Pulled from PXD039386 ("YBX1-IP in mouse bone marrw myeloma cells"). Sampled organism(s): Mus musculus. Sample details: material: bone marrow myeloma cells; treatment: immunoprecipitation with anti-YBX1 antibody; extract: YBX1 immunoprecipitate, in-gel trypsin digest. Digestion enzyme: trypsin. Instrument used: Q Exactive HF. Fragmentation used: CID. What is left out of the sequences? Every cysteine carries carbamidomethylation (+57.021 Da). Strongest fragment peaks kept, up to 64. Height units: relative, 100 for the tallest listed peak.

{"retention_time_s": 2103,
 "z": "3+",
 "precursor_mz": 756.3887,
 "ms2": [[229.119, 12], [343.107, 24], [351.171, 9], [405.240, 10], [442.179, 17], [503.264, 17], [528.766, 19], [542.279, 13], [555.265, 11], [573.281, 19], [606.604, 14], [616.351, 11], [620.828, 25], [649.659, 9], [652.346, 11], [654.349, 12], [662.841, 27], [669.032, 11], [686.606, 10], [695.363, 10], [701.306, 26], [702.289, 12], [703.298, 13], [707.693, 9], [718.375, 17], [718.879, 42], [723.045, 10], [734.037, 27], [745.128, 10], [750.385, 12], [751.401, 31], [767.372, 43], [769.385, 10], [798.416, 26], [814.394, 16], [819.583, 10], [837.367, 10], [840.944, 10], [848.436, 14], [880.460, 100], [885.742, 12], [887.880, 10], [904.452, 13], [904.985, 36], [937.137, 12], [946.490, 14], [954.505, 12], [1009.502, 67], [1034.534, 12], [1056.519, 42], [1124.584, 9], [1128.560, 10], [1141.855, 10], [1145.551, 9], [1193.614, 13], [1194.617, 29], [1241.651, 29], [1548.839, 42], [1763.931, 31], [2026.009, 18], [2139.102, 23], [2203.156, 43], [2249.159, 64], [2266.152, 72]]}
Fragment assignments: 652.346 [y5]; 767.372 [y6 +D]; 880.460 [y7 +L]; 1009.502 [y8 +E]; 1193.614 [y10 +AL]; 718.375 [y11++ +K(glut)]; 1548.839 [y12 +I]; 848.436 [y13++ +M(ox)]; 904.985 [y14++ +L]; 954.505 [y15++ +V]; 1034.534 [y16++ +C]; 2139.102 [y17 +A]; 573.281 [b9++]; 343.107 [b3-NH3]; 442.179 [b4-NH3]; 555.265 [b5-NH3]; 701.306 [b6-H2O]; 702.289 [b6-NH3]; 814.394 [b7-H2O]; 1056.519 [b8-H2O]; 528.766 [b8-H2O++]; 1128.560 [b9-NH3]; 1241.651 [b10-NH3]; 620.828 [b10-H2O++]; 750.385 [precursor-H2O+++]; 229.119 [internal-LD]
Top candidate: QACVLM(ox)IK(glut)ALELDSNLYR
ID confidence: fairly high
Other contenders: -
PTMs: oxidation on M6 and glutarylation on K8; Calculated monoisotopic mass: 2266.1337 Da; Precursor mass error: +4.6 ppm; Matched intensity: 49%; Cleavages seen: 13 of 17; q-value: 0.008; Protein: Myosin-9 (Myh9, Q8VDD5); Position in protein: 738-755; Taxon: Mus musculus; Order not fixed by the main ion series: S14-R18